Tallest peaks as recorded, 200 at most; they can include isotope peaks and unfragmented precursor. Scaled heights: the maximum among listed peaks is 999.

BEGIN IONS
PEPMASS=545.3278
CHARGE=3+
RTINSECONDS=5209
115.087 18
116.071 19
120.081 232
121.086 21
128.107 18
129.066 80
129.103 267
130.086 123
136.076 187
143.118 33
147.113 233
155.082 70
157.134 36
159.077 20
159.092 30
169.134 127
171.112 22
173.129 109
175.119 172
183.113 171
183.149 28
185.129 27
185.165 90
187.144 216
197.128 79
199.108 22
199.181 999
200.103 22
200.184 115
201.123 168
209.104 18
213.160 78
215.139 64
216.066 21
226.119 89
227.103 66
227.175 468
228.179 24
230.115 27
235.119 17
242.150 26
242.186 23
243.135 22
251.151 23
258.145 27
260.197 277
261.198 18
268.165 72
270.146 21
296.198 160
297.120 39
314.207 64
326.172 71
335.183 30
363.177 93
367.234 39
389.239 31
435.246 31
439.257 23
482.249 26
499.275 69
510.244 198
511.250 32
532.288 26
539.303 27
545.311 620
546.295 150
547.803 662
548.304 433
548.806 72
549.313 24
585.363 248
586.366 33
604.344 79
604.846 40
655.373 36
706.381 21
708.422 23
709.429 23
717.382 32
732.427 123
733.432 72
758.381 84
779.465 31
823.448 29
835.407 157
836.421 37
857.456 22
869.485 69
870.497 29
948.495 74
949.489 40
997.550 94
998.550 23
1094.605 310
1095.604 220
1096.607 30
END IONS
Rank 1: LLVTLPGAHFPVELK
Confidence: confident
Modified residues: none; Monoisotopic mass: 1632.9603 Da; Precursor mass error: +0.8 ppm; Intensity explained: 75%; Backbone bonds with an ion: 10 of 14; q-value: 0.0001; Protein match: PilZ domain-containing protein (MXAN_3788, Q1D5V3); Position in protein: 70-84; Species: Myxococcus xanthus; Precursor neutral mass: 1632.962 Da
Explained peaks:
a2 199.181
y10++ 547.803
b2 227.175
y10++ isotope 548.304
y10 1094.605
y2 260.197
y1-H2O 129.103
y5 585.363
y1 147.113
Imm-F 120.081
y10 isotope 1095.604
int TL-CO 187.144
int PGAHF 510.244
int VT-H2O 183.113
int VT 201.123
int LVT-H2O 296.198
int PV-CO 169.134
y1-NH3 130.086
y6 732.427
a2 isotope 200.184
int VT-CO 173.129
y9 997.550
int PGAH 363.177
int LV-CO 185.165
int PGA 226.119
int GA 129.066
int PV 197.128
y11++ 604.344
int LV 213.160
y6 isotope 733.432
int LPG 268.165
y10++ 2nd isotope 548.806
int PVE 326.172
int PG 155.082
y7 869.485
y9++ 499.275
int TL 215.139
int LVT 314.207
y11++ isotope 604.846
y5 isotope 586.366
int PGAHF isotope 511.250
y3 389.239
y7++ 435.246
y10 2nd isotope 1096.607
y10++ 3rd isotope 549.313
b2 isotope 228.179
y9 isotope 998.550
int PVEL 439.257
y2-H2O 242.186
int EL 243.135
Imm-F isotope 121.086
y2 isotope 261.198
int AH 209.104

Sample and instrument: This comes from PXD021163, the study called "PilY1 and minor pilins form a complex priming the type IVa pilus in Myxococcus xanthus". Origin (species): Myxococcus xanthus DK 1622. Conditions of this sample: strain: DK1622 derivative. Digestion was done with trypsin. Data acquired on Q Exactive.